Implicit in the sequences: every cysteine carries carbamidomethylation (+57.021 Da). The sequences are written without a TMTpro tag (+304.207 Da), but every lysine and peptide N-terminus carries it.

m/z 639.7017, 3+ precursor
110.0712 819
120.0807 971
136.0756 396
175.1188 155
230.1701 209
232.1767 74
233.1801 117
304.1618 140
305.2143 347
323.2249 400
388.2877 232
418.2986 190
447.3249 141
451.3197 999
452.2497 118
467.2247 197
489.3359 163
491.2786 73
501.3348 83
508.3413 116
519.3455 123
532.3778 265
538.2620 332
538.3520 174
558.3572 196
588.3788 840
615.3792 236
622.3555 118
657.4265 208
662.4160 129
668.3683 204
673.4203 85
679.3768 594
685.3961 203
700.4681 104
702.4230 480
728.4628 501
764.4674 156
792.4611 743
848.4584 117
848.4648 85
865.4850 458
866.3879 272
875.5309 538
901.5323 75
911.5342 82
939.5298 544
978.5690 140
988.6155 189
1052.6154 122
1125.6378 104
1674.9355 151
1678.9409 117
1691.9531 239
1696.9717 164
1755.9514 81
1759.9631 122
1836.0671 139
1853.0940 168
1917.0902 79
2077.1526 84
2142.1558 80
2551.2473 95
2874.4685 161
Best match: M(+15.99)IGGLFIYNHK (confidence 99%)
Mods: oxidation on M1; Elemental formula: C77[13C]14H143N17[15N]4O21S; Precursor error: -0.3 ppm; Share of listed intensity explained: 67%; Source protein: AP-2 complex subunit mu (Ap2m1, P84092); Location: 1-11; Organism: Rattus norvegicus; Observed mass: 1916.083 Da
Assignments: y1 451.3197; y2 588.3788; y3 702.4230; y4 865.4850; y5 978.5690; y6 1125.6378; b1 452.2497; b3 622.3555; b4 679.3768; b5 792.4611; b6 939.5298; b7 1052.6154; y3-NH3 685.3961; y4-NH3 848.4584; y9-NH3²⁺ 668.3683; b2-CH4SO 501.3348; b3-CH4SO 558.3572; b4-CH4SO 615.3792; b5-CH4SO 728.4628; b6-CH4SO 875.5309; b7-CH4SO 988.6155; a5 764.4674; a6 911.5342; parent 1917.0902; internal FIYN 538.2620; imm(H) 110.0712; imm(F) 120.0807; imm(Y) 136.0756; cleaved tag 305.2143

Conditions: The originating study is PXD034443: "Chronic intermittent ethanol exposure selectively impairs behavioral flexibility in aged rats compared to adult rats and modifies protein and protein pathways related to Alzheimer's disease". Sample organism: Rattus norvegicus. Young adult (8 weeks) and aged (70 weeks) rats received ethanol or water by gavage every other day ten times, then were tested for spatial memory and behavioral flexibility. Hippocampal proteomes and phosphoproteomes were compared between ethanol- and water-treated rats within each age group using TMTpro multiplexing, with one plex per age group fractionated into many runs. Protease: trypsin. MS/MS acquired on Q Exactive HF.